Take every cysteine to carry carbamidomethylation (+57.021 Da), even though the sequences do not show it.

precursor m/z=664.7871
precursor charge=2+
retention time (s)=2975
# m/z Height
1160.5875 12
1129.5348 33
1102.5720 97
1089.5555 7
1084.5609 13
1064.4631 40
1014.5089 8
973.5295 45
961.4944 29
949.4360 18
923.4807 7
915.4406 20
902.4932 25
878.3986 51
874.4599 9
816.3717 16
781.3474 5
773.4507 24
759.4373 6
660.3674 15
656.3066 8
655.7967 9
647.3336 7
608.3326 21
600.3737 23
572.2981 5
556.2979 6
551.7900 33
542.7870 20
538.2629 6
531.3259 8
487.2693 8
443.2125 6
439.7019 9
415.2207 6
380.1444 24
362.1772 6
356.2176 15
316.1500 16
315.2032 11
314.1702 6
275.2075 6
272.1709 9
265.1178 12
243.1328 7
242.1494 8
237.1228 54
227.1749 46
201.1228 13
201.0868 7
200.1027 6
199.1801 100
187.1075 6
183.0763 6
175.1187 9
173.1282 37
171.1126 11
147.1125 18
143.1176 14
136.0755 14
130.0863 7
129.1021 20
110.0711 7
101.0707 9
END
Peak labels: y1+ +R at 175.1187, y4+ +FSE at 538.2629, y6+ +NE at 781.3474, y7+ +P at 878.3986, y7++ at 439.7019, y8+ +A at 949.4360, y9+ +D at 1064.4631, b2+ +TY at 265.1178, b3+ +D at 380.1444, a2+ at 237.1228, immonium Y at 136.0755
Candidate peptides: {"TYDAPNEFSER": "99%"}
Theoretical neutral mass: 1327.5681 Da
Cleavages seen: 6 of 10
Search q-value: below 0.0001
Protein match: Methylmalonyl-CoA mutase small subunit (mutA, A0A414LG78)
Residues: 344-354
Species: Bacteroides intestinalis
Stretches of unproven order: T1-Y2, N6-E7, F8-E10
Another precursor seems to contribute: TVDVVDEAGEPAK, charge 2, m/z 665.33; its peaks: y1+ at 147.1125, b2+ at 201.1228, y3+ at 315.2032, b3+ at 316.1500, b4+ at 415.2207, y8+ at 816.3717, y9+ at 915.4406, y10+ at 1014.5089, y11+ at 1129.5348

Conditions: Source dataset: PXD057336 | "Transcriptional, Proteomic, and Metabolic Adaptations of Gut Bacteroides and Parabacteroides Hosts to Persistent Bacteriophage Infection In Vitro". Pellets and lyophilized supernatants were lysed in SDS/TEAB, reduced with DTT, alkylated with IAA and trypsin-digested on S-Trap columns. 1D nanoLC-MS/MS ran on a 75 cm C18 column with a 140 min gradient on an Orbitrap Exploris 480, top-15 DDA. The peptides come from proteins digested with trypsin. Data were collected with HCD fragmentation on Orbitrap Exploris 480.